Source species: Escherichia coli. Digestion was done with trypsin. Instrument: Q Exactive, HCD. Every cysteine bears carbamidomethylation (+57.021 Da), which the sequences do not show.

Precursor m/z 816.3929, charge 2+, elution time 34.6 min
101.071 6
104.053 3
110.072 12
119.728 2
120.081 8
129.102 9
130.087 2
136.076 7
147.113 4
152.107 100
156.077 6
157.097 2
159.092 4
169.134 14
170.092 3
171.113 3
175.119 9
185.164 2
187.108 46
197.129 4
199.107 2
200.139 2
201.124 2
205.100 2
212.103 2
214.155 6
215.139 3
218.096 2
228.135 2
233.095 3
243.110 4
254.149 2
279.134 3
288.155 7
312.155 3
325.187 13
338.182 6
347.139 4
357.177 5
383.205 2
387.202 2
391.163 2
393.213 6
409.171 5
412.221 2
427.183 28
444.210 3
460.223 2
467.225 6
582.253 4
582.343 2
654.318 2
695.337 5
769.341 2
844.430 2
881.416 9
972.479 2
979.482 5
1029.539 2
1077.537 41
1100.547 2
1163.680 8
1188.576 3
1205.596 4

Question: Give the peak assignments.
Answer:
ion	m/z
y1 +R	175.12
y2 +Y	338.18
y3 +E	467.23
y4 +D	582.25
y5 +L	695.34
y6 +W	881.42
y8 +PV	1077.54
y9 +Q	1205.60
b3 +DDK(+68.03)	427.18
y9-NH3	1188.58
b3-H2O	409.17
b7-H2O 2+	460.22
int(QPV)	325.19
immonium Q	101.07
immonium Y	136.08
immonium W	159.09

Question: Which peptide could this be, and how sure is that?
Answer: DDK(+68.03)QPVWLDEYR
Reliability: 99%

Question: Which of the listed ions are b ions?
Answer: b3.

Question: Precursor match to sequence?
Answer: The theoretical value, m/z 816.3886, yields a relative error of +5.2 ppm.